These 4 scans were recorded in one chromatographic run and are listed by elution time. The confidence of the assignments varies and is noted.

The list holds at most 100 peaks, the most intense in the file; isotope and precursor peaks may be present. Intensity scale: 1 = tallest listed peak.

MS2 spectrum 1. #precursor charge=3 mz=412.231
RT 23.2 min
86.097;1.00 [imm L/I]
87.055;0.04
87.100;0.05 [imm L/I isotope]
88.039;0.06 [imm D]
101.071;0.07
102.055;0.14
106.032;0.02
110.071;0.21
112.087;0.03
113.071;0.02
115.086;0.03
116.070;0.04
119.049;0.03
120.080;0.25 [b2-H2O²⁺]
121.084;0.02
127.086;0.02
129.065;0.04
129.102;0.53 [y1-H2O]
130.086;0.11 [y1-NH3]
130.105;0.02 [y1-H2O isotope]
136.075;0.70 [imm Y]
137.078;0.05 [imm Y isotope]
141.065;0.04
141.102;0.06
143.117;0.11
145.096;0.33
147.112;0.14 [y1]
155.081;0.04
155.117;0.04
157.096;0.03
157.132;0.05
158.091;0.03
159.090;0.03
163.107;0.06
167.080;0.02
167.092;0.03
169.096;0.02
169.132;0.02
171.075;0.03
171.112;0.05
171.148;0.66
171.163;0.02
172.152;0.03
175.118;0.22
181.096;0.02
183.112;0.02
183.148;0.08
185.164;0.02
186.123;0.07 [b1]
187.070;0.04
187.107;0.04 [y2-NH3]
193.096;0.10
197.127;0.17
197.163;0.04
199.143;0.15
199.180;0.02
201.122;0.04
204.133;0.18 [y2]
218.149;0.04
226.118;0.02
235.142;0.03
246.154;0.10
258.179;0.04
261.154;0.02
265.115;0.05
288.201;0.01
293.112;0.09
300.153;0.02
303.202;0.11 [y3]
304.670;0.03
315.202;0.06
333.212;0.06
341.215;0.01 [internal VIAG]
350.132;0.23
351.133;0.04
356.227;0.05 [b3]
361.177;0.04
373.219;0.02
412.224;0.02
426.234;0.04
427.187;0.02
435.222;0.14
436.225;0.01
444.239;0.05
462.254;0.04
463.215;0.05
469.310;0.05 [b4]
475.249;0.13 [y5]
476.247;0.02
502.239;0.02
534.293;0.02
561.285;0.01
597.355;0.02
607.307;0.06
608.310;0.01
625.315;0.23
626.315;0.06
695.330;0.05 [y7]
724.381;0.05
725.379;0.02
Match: (+57.02)-KAVIAGYGDVGK
Assignment confidence: 0.55
Lower-ranked matches: K(+57.02)AVIAGYGDVGK [0.10]
The peaks do not settle the modification site.

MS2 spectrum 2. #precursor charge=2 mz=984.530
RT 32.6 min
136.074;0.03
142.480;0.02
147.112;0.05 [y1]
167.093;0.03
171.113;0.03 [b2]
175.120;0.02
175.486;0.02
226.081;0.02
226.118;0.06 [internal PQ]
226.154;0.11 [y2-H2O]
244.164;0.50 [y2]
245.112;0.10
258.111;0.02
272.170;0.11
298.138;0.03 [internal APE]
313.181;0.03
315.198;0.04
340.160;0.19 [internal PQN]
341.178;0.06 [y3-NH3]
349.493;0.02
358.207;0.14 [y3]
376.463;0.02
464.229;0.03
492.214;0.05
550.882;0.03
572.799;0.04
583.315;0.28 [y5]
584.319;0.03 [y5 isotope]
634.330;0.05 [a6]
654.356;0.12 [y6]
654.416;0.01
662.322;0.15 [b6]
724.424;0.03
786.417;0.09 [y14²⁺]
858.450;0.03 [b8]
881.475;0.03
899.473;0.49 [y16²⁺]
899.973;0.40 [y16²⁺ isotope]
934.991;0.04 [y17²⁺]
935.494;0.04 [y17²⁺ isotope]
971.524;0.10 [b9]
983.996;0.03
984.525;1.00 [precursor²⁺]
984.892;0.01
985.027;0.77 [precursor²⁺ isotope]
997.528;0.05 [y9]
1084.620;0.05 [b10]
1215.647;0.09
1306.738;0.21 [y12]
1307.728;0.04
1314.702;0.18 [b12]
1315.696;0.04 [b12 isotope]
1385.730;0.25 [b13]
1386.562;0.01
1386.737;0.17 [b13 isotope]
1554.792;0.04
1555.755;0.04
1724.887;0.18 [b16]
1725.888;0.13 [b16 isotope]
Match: VAPEAH(+57.02)PVLLTEAPQNPK
Assignment confidence: 0.70
Lower-ranked matches: VAPE(+57.02)AHPVLLTEAPQNPK [0.05]
The peaks do not settle the modification site.

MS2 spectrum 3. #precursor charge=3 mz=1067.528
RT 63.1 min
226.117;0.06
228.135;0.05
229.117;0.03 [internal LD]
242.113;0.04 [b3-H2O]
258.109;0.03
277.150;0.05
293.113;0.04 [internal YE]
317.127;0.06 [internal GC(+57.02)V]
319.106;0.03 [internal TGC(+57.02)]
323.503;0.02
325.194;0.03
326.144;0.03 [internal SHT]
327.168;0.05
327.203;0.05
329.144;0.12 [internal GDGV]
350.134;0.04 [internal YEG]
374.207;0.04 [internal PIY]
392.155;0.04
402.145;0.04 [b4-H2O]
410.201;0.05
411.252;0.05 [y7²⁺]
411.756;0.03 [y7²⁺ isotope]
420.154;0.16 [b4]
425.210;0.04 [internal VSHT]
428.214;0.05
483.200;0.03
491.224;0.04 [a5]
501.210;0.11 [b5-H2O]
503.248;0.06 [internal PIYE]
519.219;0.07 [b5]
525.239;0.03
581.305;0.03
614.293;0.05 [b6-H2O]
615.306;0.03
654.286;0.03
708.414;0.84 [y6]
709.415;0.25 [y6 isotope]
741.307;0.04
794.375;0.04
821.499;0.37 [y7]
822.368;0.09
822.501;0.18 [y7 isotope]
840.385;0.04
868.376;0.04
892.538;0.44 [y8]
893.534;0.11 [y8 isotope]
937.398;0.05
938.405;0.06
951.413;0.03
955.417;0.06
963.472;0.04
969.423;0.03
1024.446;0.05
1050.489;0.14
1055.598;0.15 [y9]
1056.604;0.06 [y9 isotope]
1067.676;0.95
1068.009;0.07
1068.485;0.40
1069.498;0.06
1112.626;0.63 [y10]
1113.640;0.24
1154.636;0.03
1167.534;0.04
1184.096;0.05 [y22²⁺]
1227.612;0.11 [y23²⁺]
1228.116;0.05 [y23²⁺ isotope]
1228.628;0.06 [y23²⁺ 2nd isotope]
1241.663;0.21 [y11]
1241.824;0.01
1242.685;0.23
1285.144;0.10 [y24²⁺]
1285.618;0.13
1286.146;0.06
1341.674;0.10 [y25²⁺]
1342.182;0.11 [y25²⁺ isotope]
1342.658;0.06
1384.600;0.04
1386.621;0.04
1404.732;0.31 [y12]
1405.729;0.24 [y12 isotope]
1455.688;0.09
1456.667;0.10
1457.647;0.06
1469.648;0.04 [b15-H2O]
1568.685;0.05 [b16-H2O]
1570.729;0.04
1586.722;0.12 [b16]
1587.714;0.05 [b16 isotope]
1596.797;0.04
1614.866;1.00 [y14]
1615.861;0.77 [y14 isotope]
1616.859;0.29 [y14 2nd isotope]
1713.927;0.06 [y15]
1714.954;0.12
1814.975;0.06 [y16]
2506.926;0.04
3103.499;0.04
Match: TTGC(+57.02)VLDSGDGVSHTVPIYEGYALPH(+15.99)AVIR
Assignment confidence: 0.60
Lower-ranked matches: TTGC(+57.02)VLDSGDGVSHTVPIYEGYALP(+15.99)HAVIR [0.15]
The peaks do not settle the modification site.

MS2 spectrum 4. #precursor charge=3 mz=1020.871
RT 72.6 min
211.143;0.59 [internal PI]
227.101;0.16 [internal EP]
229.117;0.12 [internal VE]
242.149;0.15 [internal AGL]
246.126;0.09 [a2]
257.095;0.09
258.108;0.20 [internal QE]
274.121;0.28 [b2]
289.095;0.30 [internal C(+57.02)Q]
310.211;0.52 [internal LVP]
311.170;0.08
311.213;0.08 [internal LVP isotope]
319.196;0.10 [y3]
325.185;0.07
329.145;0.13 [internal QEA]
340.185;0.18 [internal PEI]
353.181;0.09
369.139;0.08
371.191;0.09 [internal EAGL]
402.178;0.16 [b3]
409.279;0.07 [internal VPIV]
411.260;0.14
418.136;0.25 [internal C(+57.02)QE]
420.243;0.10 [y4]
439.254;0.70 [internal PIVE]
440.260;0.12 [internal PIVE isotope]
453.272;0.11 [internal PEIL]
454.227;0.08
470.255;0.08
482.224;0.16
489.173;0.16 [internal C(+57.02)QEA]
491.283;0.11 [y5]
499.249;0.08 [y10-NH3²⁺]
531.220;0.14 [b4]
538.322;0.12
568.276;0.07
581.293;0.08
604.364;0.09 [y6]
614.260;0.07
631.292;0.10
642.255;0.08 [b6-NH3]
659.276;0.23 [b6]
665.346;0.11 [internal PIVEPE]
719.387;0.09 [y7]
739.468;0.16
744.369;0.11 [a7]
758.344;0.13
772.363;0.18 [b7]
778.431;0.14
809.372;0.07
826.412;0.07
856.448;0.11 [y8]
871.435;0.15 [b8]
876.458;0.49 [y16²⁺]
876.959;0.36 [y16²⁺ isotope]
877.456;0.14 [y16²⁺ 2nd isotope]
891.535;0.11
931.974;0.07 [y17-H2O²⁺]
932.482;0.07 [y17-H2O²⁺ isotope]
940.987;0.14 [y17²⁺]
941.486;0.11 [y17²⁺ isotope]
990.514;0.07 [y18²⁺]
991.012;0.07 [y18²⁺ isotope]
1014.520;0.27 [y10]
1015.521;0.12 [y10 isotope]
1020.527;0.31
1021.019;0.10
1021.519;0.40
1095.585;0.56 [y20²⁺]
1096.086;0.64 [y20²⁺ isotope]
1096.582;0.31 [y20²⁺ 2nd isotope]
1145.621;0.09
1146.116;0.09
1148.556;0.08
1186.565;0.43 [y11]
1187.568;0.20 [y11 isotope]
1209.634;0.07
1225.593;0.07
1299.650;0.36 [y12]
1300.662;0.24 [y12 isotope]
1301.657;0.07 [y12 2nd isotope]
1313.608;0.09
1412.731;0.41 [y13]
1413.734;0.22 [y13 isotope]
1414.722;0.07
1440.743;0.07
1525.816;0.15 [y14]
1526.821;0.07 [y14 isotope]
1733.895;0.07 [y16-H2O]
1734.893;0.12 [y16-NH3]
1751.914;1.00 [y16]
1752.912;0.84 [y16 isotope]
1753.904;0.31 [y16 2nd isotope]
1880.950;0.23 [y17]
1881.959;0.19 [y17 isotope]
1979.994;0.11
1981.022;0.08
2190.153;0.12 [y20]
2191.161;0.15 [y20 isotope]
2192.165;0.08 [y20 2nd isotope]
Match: IC(+57.02)QEAGLVPIVEPEILID(+57.02)GTHDLATTAK
Assignment confidence: 0.75

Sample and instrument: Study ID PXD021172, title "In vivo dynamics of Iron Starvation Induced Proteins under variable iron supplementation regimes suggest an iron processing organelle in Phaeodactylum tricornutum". The sample was sourced from Phaeodactylum tricornutum. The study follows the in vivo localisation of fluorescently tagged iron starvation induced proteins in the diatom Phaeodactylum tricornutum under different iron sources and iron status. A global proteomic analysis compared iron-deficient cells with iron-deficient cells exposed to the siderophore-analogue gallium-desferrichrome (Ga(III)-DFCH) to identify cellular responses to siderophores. The enzyme used for digestion was trypsin. Instrument | Q Exactive Plus.